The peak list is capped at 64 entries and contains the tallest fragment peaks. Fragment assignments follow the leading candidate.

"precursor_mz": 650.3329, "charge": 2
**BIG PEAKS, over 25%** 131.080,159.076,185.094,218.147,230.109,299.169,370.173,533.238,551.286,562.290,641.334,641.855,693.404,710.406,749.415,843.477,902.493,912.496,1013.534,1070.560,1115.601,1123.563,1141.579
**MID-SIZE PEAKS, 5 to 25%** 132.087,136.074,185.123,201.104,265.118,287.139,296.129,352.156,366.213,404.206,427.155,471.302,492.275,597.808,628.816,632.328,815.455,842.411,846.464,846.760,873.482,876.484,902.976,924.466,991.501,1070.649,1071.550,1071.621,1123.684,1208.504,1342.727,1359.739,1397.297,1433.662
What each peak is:
749.415: y7
1070.560: y10
1141.579: y11
912.496: y8
159.076: b2
551.286: y5
1013.534: y9
131.080: a2
641.334: p-H2O++
230.109: b3
533.238: b6-H2O
218.147: y2
370.173: b5-H2O
562.290: y11-H2O++
1123.563: y11-H2O
597.808: y12-H2O++
287.139: b4
404.206: y4
632.328: y6-H2O
136.074: Y immonium
265.118: int(TY)
366.213: y7-H2O++
Plausible peptides: {"SAAGTYVVFGEAK": "99%"}
PTMs: none | Elemental formula: C59H90N14O19 | Explained intensity: 61% | Backbone bonds with an ion: 8 of 12 | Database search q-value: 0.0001 | Neutral mass: 1298.651 Da | Order not fixed by the main ion series: S1-A2, G10-E11, A12-K13
Probably co-isolated: LANVSADQLLQK/2 at m/z 650.37, with b3 299.169, y7 815.455, y8 902.493, y10 1115.601

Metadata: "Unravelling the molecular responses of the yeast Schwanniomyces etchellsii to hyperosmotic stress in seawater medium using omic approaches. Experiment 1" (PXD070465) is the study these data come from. Conditions of this sample: organism: Schwanniomyces etchellsii; strain: CECT 11406; material: yeast cells. Cleavage enzyme: trypsin. The mass spectrometer was TripleTOF 6600+.